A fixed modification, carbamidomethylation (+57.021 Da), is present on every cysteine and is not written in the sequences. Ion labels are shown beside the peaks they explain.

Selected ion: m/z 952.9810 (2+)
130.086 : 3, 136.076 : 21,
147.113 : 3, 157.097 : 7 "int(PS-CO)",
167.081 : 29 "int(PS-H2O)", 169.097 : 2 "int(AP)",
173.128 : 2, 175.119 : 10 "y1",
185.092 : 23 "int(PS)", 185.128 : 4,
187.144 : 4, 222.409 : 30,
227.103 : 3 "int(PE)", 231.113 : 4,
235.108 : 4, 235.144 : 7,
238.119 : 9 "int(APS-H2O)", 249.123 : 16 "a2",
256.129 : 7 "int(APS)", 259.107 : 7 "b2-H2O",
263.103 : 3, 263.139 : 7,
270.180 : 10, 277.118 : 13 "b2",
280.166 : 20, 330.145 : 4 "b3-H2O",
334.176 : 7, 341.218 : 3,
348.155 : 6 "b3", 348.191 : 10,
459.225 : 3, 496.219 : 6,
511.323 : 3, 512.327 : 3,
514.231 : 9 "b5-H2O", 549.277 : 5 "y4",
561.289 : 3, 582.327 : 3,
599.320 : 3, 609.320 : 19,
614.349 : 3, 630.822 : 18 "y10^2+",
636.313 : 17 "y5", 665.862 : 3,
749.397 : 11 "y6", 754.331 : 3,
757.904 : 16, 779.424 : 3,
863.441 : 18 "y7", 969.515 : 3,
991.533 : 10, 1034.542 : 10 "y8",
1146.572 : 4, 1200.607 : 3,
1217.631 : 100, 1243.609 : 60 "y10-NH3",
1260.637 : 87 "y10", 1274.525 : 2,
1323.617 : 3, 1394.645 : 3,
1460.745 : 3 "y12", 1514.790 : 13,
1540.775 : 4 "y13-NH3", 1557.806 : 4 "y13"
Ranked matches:
* EFAPSIPEK(carb)NISCLTR - high
Chemical formula: C82H133N23O27S | Error: +0.7 ppm | Share of listed intensity explained: 52% | Bond coverage: 10 of 15 | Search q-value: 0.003 | Source protein: Malate dehydrogenase (KK1_023424, A0A151T1Y5) | Residues: 143-158 | Protein's organism: Cajanus cajan | Neutral mass: 1903.947 Da | Residues the ladder does not order: E1-F2, S5-I6, P7-E8, C13-T15

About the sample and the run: The analysed material came from Cajanus cajan. Experimental condition: material: leaf. Enzyme: trypsin. The spectra were recorded on Q Exactive HF.